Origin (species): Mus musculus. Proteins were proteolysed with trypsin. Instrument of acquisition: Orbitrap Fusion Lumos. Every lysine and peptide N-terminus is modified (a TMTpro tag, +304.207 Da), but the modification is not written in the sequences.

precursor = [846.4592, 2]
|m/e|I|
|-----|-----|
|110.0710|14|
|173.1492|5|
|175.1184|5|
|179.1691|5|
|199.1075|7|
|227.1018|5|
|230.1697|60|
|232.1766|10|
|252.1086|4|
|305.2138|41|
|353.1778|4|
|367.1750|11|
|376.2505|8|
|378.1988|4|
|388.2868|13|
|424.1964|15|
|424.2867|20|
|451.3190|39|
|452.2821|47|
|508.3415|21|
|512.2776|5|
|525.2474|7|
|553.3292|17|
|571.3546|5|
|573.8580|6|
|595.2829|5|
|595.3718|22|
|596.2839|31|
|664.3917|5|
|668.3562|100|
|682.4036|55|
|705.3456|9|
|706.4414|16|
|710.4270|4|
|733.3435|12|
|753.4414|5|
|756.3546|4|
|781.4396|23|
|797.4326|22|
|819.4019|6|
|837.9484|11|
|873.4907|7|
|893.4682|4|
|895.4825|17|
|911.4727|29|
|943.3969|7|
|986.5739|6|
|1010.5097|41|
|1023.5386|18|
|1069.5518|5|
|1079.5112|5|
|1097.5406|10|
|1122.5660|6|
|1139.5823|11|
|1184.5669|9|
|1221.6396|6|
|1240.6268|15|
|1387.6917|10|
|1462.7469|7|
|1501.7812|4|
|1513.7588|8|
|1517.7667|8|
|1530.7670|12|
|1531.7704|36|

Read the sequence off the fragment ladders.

The precursor's neutral mass is 1690.904 Da, given m/z 846.4592 and charge 2+.

The y series goes from the C-terminus, and its starting value is water plus a proton (19.018):
y1 451.3190: +432.3012 = K(+304.21)
y2 508.3415: +57.0225 = G
y3 595.3718: +87.0303 = S
y4 682.4036: +87.0318 = S
y5 797.4326: +115.0290 = D
y6 911.4727: +114.0401 = N
y8 1139.5823: +228.1096 = a gap, perhaps D + L/I, or E + V, or M + P
y9 1240.6268: +101.0445 = T
MH+ - last y ion: 451.28 = F with the terminal +304.21

Take a proton (1.007) as the start and read the b series from the N-terminus:
b1 452.2821: +451.2748 = F with the terminal +304.21
b2 553.3292: +101.0471 = T
b3 668.3562: +115.0270 = D
b4 781.4396: +113.0834 = L/I
b5 895.4825: +114.0429 = N
b6 1010.5097: +115.0272 = D
b7 1097.5406: +87.0309 = S
b8 1184.5669: +87.0263 = S
Gap between the last b ion and the whole peptide (MH+, less water): 489.33 = a gap, perhaps G + K(+304.21)

The assignment is FTDINDSSGK, and calculation gives its mass as 1690.902 Da. The mass differences alone cannot distinguish L from I.

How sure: secure, 99%
Ions assigned:
  451.3190 y1
  508.3415 y2
  595.3718 y3
  682.4036 y4
  797.4326 y5
  911.4727 y6
  1139.5823 y8
  1240.6268 y9
  452.2821 b1
  553.3292 b2
  668.3562 b3
  781.4396 b4
  895.4825 b5
  1010.5097 b6
  1097.5406 b7
  1184.5669 b8
  664.3917 y4-H2O
  893.4682 y6-H2O
  1122.5660 y8-NH3
  424.2867 a1
  753.4414 a4
  1069.5518 a7
  837.9484 p-NH3++
  305.2138 cleaved tag